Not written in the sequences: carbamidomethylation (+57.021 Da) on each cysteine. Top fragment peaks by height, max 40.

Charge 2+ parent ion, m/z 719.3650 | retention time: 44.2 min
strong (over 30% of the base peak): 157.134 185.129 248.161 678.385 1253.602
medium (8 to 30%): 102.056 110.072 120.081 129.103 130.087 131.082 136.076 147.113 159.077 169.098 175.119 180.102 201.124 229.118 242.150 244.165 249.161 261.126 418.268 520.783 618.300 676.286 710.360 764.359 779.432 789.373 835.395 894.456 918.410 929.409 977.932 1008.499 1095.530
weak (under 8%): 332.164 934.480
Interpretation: AIGTSNDTPYGITK, near certain
Explained intensity: 65%
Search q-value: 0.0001
From protein: NADP-dependent oxidoreductase domain-containing protein (Esi_0000_0021, D8LAT8)
Protein positions: 198-211
Organism: Ectocarpus siliculosus
Measured neutral mass: 1436.715 Da
Fragment annotation:
mz,ion
129.10,y1-H2O
130.09,y1-NH3
131.08,GT-CO internal
136.08,imm. Y
147.11,y1
157.13,a2
159.08,GT internal
185.13,b2
242.15,b3
248.16,y2
418.27,y4
618.30,y12-H2O²⁺
678.39,y6
710.36,precursor-H2O²⁺
779.43,y7
894.46,y8
1008.50,y9
1095.53,y10
1253.60,y12

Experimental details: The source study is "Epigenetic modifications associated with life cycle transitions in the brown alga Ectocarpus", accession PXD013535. Organism: Ectocarpus siliculosus. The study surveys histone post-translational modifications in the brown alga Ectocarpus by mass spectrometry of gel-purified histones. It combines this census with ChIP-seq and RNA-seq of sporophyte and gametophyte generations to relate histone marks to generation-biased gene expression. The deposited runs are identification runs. Sample details: strain: Ec32; material: histones from isolated nuclei; extract: acid-extracted histones, SDS-PAGE gel band, protease digest. The digestion used trypsin. The instrument in this experiment was Q Exactive HF-X; ions were fragmented by HCD.